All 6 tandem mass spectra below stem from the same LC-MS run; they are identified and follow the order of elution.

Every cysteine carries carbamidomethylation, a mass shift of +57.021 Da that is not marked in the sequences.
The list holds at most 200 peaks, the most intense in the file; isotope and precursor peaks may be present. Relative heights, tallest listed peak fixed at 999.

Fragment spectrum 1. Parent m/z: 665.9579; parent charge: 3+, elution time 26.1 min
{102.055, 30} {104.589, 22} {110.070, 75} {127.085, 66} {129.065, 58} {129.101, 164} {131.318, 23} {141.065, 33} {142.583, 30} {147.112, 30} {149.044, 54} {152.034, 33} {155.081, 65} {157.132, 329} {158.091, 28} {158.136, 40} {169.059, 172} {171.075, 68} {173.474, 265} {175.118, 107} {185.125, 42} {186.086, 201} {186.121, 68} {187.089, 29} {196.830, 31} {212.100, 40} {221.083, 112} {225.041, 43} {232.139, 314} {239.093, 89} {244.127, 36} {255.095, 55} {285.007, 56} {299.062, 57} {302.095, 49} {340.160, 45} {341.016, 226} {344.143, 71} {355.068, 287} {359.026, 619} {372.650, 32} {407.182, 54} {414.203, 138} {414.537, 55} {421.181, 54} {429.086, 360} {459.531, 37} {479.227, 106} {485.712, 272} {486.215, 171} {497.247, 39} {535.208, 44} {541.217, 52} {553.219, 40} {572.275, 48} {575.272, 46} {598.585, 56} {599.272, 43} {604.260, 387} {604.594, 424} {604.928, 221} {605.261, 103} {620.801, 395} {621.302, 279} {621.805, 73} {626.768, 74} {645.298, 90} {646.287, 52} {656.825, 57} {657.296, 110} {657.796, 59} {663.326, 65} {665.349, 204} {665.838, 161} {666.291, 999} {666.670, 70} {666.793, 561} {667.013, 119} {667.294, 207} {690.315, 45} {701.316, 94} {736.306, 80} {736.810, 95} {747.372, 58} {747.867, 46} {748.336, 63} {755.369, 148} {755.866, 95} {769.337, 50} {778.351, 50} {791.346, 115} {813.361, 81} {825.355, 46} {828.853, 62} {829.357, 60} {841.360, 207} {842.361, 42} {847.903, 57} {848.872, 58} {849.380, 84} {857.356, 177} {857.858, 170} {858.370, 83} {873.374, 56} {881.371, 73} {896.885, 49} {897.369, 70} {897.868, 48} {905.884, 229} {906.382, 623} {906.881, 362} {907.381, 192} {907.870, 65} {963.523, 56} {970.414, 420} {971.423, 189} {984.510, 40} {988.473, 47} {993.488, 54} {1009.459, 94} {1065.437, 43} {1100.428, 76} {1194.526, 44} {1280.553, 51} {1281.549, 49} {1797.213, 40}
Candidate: GQPGGQGYSGHPGDEGGPGER
Est. probability: 90%
Calculated monoisotopic mass: 1994.8467 Da
Error: +2.6 ppm
Fragment annotation: y1 = 175.12; y6 = 572.28; y7 = 701.32; y10 = 970.41; y10++ = 485.71; y15++ = 736.31; y17++ = 828.85; y18++ = 857.36; y19++ = 905.88; y19+++ = 604.26; b2 = 186.09; b4 = 340.16; y5-H2O = 497.25; y19-H2O++ = 896.89; y19-NH3++ = 897.37; b2-NH3 = 169.06; a2 = 158.09; int(PGG) = 212.10; int(GDE) = 302.10; imm. E = 102.06; imm. H = 110.07; b2 isotope = 187.09; y10++ isotope = 486.22; y19+++ isotope = 604.59; y19+++ 2nd isotope = 604.93; y19+++ 3rd isotope = 605.26; y15++ isotope = 736.81; y17++ isotope = 829.36; y18++ isotope = 857.86; y19-NH3++ isotope = 897.87; y10 isotope = 971.42

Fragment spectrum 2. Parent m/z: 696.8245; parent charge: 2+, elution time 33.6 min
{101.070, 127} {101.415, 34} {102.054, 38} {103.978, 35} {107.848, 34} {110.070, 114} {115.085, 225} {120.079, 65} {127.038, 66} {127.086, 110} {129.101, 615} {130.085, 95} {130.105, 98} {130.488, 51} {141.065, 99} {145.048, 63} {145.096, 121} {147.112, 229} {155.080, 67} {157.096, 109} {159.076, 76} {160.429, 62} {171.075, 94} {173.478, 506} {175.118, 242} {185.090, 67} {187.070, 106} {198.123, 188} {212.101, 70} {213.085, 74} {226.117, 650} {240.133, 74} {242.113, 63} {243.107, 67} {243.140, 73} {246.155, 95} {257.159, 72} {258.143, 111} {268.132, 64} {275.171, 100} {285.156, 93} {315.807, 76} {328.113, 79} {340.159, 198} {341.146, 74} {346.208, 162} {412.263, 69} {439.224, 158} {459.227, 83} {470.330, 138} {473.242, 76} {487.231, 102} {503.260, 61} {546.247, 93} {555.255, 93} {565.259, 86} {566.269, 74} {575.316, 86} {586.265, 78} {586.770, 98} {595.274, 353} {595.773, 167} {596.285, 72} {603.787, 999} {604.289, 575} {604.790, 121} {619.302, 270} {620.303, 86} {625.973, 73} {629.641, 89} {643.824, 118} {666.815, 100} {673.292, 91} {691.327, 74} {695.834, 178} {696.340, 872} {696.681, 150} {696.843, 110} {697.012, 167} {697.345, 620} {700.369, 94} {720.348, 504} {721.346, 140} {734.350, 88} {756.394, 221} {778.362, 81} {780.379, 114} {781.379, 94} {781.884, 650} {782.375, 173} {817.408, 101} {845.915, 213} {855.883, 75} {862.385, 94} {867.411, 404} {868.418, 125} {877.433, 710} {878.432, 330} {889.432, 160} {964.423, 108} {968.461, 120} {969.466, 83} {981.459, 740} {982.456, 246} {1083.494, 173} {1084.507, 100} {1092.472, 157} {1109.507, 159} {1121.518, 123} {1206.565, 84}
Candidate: ADPQNFTGTDAQK
Est. probability: 99%
Calculated monoisotopic mass: 1391.6317 Da
Error: +2.0 ppm
From protein: Beta-hexosaminidase (H4Q32_002859, A0ABQ8MP34)
Residues: 486-498
Fragment annotation: y1 = 147.11; y2 = 275.17; y3 = 346.21; y6 = 619.30; y7 = 720.35; y8 = 867.41; y9 = 981.46; y10 = 1109.51; y10++ = 555.26; y11 = 1206.57; y11++ = 603.79; b2 = 187.07; b6 = 673.29; y1-H2O = 129.10; y1-NH3 = 130.09; y2-H2O = 257.16; y2-NH3 = 258.14; y9-NH3 = 964.42; y11-NH3++ = 595.27; a2 = 159.08; int(PQN) = 340.16; int(DPQ) = 341.15; imm. Q = 101.07; imm. F = 120.08; y1-H2O isotope = 130.11; y11-NH3++ isotope = 595.77; y11++ isotope = 604.29; y11++ 2nd isotope = 604.79; y6 isotope = 620.30; y7 isotope = 721.35; y8 isotope = 868.42; y9 isotope = 982.46

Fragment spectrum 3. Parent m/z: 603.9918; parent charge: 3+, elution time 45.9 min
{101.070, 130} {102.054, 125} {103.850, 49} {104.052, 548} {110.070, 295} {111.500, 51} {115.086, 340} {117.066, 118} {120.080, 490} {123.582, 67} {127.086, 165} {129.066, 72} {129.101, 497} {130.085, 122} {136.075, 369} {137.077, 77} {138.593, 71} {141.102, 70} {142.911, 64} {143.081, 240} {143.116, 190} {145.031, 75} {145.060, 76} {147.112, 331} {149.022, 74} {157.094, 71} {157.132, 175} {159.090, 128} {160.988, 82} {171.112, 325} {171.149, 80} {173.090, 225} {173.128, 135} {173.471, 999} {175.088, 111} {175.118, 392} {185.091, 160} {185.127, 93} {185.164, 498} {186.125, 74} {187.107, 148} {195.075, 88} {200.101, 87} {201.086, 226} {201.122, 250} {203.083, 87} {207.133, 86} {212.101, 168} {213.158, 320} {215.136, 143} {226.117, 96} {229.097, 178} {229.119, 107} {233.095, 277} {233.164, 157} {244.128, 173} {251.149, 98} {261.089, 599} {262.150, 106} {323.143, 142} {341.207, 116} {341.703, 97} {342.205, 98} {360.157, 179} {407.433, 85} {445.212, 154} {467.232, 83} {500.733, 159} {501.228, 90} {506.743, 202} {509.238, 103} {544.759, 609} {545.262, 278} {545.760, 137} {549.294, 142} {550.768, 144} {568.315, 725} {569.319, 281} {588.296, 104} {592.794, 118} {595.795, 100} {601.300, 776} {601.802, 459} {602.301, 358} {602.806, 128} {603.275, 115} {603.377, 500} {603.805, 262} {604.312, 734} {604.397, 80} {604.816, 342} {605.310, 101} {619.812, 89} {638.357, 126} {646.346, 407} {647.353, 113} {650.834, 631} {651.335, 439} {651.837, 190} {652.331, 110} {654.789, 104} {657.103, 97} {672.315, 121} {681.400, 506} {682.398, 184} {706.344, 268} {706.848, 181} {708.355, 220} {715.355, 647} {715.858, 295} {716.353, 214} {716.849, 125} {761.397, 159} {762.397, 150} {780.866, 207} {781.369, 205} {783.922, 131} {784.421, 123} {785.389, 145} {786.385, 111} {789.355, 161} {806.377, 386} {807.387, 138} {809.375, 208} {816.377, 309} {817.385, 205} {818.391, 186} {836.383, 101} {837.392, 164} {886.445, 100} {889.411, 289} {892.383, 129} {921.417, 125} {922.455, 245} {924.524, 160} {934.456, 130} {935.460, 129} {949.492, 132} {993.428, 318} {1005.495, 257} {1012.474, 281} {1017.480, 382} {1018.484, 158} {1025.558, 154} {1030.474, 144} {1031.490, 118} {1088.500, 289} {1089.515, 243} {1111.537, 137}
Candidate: SGVYQHLTGSVLGGHAVK
Est. probability: 90%
Calculated monoisotopic mass: 1808.9533 Da
Error: +0.1 ppm
From protein: Cathepsin B (ROHU_014567, A0A498NTQ5)
Residues: 302-319
Fragment annotation: y1 = 147.11; y6 = 568.32; y7 = 681.40; y7++ = 341.21; y10 = 924.52; y11 = 1025.56; y13++ = 638.36; y15++ = 783.92; b2 = 145.06; b3 = 244.13; b6 = 672.32; b7 = 785.39; b8 = 886.45; b10 = 1030.47; y1-H2O = 129.10; y1-NH3 = 130.09; b3-H2O = 226.12; b10-H2O = 1012.47; b10-H2O++ = 506.74; b11-H2O = 1111.54; a2 = 117.07; imm. Q = 101.07; imm. H = 110.07; imm. Y = 136.08; imm. Y isotope = 137.08; y6 isotope = 569.32; y7 isotope = 682.40; y15++ isotope = 784.42; b7 isotope = 786.39

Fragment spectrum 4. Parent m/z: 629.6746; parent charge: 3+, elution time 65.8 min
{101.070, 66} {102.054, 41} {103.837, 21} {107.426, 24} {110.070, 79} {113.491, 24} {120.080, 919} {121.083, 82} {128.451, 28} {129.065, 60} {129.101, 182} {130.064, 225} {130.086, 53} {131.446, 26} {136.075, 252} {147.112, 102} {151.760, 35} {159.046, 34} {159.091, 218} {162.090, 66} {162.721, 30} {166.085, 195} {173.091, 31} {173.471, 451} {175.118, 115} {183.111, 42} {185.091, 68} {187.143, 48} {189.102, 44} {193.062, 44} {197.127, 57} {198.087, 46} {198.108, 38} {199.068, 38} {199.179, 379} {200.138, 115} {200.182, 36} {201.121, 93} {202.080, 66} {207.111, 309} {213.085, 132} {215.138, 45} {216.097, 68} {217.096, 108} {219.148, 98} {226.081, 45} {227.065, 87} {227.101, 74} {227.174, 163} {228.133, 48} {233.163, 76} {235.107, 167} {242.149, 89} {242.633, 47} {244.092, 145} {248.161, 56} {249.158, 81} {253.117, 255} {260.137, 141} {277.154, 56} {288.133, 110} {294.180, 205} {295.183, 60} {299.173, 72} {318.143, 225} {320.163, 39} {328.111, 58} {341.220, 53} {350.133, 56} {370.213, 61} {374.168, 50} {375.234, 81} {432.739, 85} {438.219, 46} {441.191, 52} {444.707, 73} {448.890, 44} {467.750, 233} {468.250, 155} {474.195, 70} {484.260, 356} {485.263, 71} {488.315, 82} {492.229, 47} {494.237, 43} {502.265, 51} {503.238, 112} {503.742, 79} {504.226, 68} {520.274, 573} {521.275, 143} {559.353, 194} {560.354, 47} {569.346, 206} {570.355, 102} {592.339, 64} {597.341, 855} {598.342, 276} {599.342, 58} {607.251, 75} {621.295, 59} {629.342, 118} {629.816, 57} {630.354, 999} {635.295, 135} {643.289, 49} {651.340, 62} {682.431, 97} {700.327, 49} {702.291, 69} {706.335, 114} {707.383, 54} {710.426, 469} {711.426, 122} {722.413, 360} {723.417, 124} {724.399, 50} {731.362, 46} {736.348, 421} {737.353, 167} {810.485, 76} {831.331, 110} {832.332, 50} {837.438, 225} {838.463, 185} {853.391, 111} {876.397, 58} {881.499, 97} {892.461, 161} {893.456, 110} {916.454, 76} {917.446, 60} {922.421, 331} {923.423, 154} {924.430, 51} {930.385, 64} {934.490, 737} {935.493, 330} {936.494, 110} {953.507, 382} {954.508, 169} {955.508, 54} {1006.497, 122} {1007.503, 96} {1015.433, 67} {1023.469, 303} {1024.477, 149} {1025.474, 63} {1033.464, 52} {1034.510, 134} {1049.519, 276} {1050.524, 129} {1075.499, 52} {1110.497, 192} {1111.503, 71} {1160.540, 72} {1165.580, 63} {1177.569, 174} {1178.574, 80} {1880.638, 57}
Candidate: RNVNLLQDPDYALTVR
Est. probability: 99%
Calculated monoisotopic mass: 1886.0010 Da
Error: +0.5 ppm
From protein: Cadherin-17 (H4Q32_017559, A0ABQ8LZ38)
Residues: 247-262
Fragment annotation: y1 = 175.12; y3 = 375.23; y4 = 488.32; y5 = 559.35; y6 = 722.41; y7 = 837.44; y8 = 934.49; y8++ = 467.75; y9 = 1049.52; y10 = 1177.57; b3 = 370.21; b4 = 484.26; b4++ = 242.63; b5 = 597.34; b5++ = 299.17; b6 = 710.43; b8 = 953.51; b10 = 1165.58; y10-NH3 = 1160.54; a5 = 569.35; a6 = 682.43; int(DPD) = 328.11; int(DYA) = 350.13; imm. Q = 101.07; imm. Y = 136.08; y8++ isotope = 468.25; b4 isotope = 485.26; y5 isotope = 560.35; b5 isotope = 598.34; b5 2nd isotope = 599.34; b6 isotope = 711.43; y6 isotope = 723.42; y8 isotope = 935.49; y8 2nd isotope = 936.49; b8 isotope = 954.51; b8 2nd isotope = 955.51; y9 isotope = 1050.52; y10 isotope = 1178.57
Probable second peptide in the scan: FSTWTDPEFK [z=2] - y1 = 147.11; b2 = 235.11; y2 = 294.18; y4 = 520.27; y5 = 635.30; y6 = 736.35; y7 = 922.42; y8 = 1023.47; y9 = 1110.50

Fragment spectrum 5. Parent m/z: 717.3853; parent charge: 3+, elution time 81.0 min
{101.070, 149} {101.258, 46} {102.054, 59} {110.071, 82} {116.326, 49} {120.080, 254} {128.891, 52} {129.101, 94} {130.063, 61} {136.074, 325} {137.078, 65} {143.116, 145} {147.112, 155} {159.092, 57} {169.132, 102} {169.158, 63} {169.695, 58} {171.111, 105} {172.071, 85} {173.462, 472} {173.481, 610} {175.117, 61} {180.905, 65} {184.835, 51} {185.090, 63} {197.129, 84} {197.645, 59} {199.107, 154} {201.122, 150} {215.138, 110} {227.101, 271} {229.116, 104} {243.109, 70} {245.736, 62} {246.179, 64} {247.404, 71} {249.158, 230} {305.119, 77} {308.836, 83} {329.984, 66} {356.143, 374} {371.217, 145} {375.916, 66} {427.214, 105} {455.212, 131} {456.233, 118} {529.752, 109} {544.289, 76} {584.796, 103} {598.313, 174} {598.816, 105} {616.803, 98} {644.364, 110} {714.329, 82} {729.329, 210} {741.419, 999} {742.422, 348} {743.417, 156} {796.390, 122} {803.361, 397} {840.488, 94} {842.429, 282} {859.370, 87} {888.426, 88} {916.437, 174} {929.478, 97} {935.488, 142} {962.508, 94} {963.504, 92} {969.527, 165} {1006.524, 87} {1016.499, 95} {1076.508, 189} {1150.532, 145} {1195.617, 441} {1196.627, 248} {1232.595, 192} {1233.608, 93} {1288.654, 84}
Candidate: IAQSEAELIPEEVPVEAGLR
Est. probability: 90%
Calculated monoisotopic mass: 2149.1267 Da
Error: +3.4 ppm
Fragment annotation: y1 = 175.12; y6 = 644.36; y7 = 741.42; y7++ = 371.22; y8 = 840.49; y9 = 969.53; y11 = 1195.62; y11++ = 598.31; b7 = 729.33; b8 = 842.43; int(PEE) = 356.14; int(PEEV) = 455.21; imm. Q = 101.07; imm. E = 102.05; y11++ isotope = 598.82; y7 isotope = 742.42; y11 isotope = 1196.63

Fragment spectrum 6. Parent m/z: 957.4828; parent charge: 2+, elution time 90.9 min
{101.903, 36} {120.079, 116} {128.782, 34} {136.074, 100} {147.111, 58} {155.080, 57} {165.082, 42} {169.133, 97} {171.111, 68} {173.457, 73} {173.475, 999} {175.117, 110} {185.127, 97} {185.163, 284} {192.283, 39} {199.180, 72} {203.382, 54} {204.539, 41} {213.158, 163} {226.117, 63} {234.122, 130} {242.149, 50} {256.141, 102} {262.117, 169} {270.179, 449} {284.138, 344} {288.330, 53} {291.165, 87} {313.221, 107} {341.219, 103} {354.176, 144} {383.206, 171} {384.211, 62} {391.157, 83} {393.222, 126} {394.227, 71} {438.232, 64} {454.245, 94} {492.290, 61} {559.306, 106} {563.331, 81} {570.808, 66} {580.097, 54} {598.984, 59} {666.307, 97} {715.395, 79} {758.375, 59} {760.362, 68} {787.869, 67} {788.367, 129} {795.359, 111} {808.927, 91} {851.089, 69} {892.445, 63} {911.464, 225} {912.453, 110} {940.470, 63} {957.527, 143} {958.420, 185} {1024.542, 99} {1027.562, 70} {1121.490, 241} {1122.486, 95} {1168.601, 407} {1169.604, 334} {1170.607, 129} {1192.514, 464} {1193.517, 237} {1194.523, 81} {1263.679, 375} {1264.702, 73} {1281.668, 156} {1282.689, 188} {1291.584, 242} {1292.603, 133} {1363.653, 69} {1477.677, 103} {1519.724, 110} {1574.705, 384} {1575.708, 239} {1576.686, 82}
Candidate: NFENQLGSLGQYAVAFR
Est. probability: 99%
Calculated monoisotopic mass: 1912.9432 Da
Error: +4.1 ppm
From protein: Uncharacterized protein (ROHU_010637, A0A498LUS7)
Residues: 37-53
Fragment annotation: y1 = 175.12; y3 = 393.22; y4 = 492.29; y5 = 563.33; y8 = 911.46; y9 = 1024.54; y11 = 1168.60; y12 = 1281.67; b2 = 262.12; b3 = 391.16; y12-H2O = 1263.68; a2 = 234.12; int(AVA) = 242.15; imm. F = 120.08; imm. Y = 136.07; y3 isotope = 394.23; y11 isotope = 1169.60; y11 2nd isotope = 1170.61
Probable second peptide in the scan: VIGAPWVAYYENNFSGK [z=2] - y1 = 147.11; b2 = 213.16; b3 = 270.18; y3 = 291.17; y4 = 438.23; y7 = 795.36; y8 = 958.42; y10 = 1192.51; y11 = 1291.58; b12 = 1363.65; y13 = 1574.71

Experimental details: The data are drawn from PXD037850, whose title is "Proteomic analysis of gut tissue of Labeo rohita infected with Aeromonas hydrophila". The biological material was derived from Labeo rohita. Conditions of this sample: material: intestine tissue; treatment: vehicle (PBS injection); time: 48 hours post infection. The enzyme used for digestion was trypsin. Note that the data were acquired on Orbitrap Fusion with HCD fragmentation.